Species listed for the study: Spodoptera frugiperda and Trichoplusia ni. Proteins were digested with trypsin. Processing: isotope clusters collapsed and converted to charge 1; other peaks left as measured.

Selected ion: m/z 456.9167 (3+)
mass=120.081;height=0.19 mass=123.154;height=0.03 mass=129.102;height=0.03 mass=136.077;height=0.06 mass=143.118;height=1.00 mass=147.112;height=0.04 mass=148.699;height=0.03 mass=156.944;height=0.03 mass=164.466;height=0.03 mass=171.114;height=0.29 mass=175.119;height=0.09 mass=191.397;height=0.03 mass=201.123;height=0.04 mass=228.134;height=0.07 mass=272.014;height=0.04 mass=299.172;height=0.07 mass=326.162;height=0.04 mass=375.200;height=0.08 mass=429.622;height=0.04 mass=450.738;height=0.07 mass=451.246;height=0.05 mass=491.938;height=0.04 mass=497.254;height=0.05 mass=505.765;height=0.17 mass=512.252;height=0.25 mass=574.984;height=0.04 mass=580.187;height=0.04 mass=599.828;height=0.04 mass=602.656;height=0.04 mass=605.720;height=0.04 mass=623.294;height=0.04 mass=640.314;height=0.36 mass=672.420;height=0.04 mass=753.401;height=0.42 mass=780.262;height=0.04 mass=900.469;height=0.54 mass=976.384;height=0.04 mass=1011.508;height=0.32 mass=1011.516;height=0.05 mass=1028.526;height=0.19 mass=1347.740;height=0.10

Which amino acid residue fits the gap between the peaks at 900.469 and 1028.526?
Difference 128.057, in line with glutamine (Q) (residue mass 128.059).

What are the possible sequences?
GLGIQFLQHAER
Conf.: confident, 99%

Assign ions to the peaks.
a2 at 143.12 | y7 at 900.47 | y6 at 753.40 | y5 at 640.31 | y8-NH3 at 1011.51 | b2 at 171.11 | y4 at 512.25 | y8 at 1028.53 | imm F at 120.08 | y8-H2O(2+) at 505.77 | y1 at 175.12 | y3 at 375.20 | y7(2+) at 450.74 | b3 at 228.13 | int GIQ at 299.17 | p-NH3(3+) at 451.25 | y5-NH3 at 623.29

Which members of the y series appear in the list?
y1, y3, y4, y5, y6, y7 and y8.

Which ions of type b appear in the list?
b2 and b3.

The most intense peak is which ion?
m/z 143.118 is identified as a2, representing the first 2 residues (GL), charge 1+, minus CO.